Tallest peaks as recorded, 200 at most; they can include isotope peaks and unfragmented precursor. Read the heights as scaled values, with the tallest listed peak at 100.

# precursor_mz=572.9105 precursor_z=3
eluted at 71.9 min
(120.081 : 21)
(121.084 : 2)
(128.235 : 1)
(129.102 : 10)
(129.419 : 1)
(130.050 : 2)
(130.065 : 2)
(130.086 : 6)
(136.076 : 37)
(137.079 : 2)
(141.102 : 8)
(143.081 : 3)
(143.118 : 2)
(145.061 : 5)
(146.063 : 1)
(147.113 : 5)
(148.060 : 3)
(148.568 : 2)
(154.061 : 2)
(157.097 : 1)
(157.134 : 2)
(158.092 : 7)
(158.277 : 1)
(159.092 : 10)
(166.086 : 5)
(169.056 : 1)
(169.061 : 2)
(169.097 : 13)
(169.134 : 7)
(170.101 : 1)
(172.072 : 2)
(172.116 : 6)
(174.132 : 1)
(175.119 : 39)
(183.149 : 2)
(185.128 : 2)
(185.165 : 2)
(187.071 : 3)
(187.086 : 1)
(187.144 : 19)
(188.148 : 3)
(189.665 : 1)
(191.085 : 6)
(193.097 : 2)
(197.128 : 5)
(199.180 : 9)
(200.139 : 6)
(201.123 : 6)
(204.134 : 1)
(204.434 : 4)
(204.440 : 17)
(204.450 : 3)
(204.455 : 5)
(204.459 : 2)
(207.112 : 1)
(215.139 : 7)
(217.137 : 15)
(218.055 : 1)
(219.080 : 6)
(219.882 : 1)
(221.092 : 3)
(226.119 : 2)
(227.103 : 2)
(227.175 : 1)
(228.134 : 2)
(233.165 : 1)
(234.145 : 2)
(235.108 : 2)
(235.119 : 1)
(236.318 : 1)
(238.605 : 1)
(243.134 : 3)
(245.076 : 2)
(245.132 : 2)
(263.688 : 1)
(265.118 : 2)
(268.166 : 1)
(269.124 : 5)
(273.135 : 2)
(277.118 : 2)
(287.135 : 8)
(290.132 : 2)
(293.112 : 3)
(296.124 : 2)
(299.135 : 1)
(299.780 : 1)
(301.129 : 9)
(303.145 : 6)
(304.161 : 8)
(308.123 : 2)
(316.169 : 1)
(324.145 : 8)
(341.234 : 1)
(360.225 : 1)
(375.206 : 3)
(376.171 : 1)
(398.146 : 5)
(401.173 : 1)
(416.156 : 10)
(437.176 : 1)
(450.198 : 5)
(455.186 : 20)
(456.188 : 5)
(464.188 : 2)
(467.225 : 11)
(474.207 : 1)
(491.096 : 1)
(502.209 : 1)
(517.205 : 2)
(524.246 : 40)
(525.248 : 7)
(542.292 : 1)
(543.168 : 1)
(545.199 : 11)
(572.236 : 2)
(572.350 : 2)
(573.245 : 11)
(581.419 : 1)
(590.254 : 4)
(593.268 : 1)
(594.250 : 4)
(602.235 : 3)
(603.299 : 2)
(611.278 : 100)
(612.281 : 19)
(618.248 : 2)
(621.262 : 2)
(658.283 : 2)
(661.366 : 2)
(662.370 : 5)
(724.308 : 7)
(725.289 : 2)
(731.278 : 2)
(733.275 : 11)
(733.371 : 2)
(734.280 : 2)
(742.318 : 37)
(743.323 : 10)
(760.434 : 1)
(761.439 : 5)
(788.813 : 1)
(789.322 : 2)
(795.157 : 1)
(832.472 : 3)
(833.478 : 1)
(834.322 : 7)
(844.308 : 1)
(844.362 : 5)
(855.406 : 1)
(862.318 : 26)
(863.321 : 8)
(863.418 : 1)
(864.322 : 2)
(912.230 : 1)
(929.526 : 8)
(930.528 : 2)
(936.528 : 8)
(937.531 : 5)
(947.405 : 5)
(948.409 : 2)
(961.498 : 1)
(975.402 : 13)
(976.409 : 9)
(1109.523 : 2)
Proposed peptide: MWHYDELMSGYER (99%)
Modified residues: none | Monoisotopic mass: 1715.7072 Da | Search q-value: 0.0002 | Observed mass: 1715.710 Da
Fragment matches: 611.278 [y5], 524.246 [y4], 175.119 [y1], 742.318 [y6], 136.076 [imm(Y)], 862.318 [b6], 455.186 [b3], 612.281 [y5 13C], 217.137 [internal LM-CO], 975.402 [b7], 733.275 [b5], 467.225 [y3], 545.199 [internal HYDE], 743.323 [y6 13C], 416.156 [internal HYD], 159.092 [imm(W)], 976.409 [b7 13C], 301.129 [internal HY], 304.161 [y2], 287.135 [y2-NH3], 324.145 [internal WH], 863.321 [b6 13C], 215.139 [internal EL-CO], 724.308 [y6-H2O], 158.092 [y1-NH3], 834.322 [a6], 525.248 [y4 13C], 191.085 [internal MS-CO], 219.080 [internal MS], 947.405 [a7], 456.188 [b3 13C], 145.061 [internal SG], 450.198 [y3-NH3], 590.254 [a4], 594.250 [y5-NH3], 221.092 [internal GY], 602.235 [internal WHYD], 293.112 [internal YE], 243.134 [internal EL], 618.248 [b4], 273.135 [internal HY-CO], 308.123 [internal SGY], 193.097 [internal GY-CO], 864.322 [b6 13C2], 245.076 [internal DE], 245.132 [internal LM], 265.118 [internal YE-CO], 137.079 [imm(Y) 13C], 948.409 [a7 13C], 290.132 [a2], 734.280 [b5 13C], 725.289 [y6-NH3], 593.268 [y5-H2O], 437.176 [b3-H2O], 855.406 [y7], 844.308 [b6-H2O], 146.063 [internal SG 13C]

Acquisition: Peptides were produced with trypsin as the protease. Data were collected on Q Exactive.